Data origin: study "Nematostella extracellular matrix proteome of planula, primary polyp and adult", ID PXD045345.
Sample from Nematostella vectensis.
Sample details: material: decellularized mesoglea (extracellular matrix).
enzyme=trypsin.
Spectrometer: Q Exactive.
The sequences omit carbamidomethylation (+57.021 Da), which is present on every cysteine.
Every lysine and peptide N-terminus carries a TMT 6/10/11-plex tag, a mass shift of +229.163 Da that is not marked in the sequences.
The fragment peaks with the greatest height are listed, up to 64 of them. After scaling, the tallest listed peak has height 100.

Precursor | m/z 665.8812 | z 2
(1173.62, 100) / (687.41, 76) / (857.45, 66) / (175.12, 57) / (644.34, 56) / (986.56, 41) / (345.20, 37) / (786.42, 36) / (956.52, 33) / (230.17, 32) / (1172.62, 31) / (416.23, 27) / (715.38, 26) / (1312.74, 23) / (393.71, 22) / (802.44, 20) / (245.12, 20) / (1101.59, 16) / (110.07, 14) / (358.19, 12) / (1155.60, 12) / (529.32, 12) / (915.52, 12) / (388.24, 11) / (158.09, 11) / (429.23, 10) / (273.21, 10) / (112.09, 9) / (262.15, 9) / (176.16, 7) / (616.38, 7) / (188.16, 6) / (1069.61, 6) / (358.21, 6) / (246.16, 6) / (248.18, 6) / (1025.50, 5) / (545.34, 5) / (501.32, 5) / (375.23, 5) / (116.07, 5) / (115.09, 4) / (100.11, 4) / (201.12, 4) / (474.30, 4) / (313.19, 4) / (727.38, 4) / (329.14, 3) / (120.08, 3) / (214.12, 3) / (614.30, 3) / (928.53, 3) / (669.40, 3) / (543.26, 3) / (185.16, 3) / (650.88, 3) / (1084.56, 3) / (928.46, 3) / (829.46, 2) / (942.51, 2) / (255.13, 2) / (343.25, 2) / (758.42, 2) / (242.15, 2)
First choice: DAIDAAAVISR (0.99)
Error: +1.7 ppm; Bonds covered: 10 of 10; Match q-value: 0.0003; Precursor neutral mass: 1329.748 Da
Assignments:
175.12: y1
262.15: y2
375.23: y3
474.30: y4
545.34: y5
616.38: y6
687.41: y7
802.44: y8
915.52: y9
986.56: y10
345.20: b1
416.23: b2
529.32: b3
644.34: b4
715.38: b5
786.42: b6
857.45: b7
956.52: b8
1069.61: b9
158.09: y1-NH3
245.12: y2-NH3
358.21: y3-NH3
669.40: y7-H2O
388.24: a2
501.32: a3
758.42: a6
829.46: a7
928.53: a8
201.12: internal IS
214.12: internal AAA
242.15: internal AAV
313.19: internal AAAV
329.14: internal DAAA
112.09: imm R-NH3
230.17: tag ion